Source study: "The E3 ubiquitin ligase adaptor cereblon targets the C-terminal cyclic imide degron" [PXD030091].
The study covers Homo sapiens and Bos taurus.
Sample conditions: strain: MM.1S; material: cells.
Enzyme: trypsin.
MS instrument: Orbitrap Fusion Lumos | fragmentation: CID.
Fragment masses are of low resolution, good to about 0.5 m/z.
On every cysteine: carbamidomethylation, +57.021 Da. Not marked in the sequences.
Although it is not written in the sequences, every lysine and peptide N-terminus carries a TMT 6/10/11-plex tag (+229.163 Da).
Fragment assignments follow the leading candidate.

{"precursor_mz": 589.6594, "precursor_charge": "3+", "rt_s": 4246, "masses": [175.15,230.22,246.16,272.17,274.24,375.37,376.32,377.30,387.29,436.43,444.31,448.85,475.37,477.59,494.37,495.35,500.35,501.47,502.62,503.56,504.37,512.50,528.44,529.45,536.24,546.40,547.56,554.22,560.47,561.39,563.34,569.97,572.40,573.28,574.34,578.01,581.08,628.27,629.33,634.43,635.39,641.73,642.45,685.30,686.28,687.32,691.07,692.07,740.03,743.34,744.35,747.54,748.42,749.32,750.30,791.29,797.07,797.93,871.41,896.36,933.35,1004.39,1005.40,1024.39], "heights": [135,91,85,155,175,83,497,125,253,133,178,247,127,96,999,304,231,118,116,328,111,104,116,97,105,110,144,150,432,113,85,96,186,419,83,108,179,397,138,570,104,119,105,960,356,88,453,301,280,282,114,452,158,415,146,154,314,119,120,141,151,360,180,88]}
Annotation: y1 +R at 175.15 | y2 +V at 274.24 | y3 +I at 387.29 | y4 +L at 500.35 | y6 +NE at 743.34 | y7 +Q at 871.41 | y7^2+ at 436.43 | b5 at 749.32 | b6 +F at 896.36 | b6^2+ at 448.85 | b7 +Q at 1024.39 | b8^2+ +N at 569.97 | b9^2+ +E at 634.43 | b10^2+ +L at 691.07 | b11^2+ +I at 747.54 | b12^2+ +V at 797.07 | y6 iso1 at 744.35 | b5 iso1 at 750.30
Likeliest peptide: LGEYGFQNELIVR
How sure: very likely, 90%
Other possibilities: none close
Mods: only the fixed ones
Monoisotopic mass: 1765.9566 Da
Mass error: -0.1 ppm
Bonds covered: 8 of 12
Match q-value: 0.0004
Source protein: Albumin (ALB, B0JYQ0)
Location: 421-433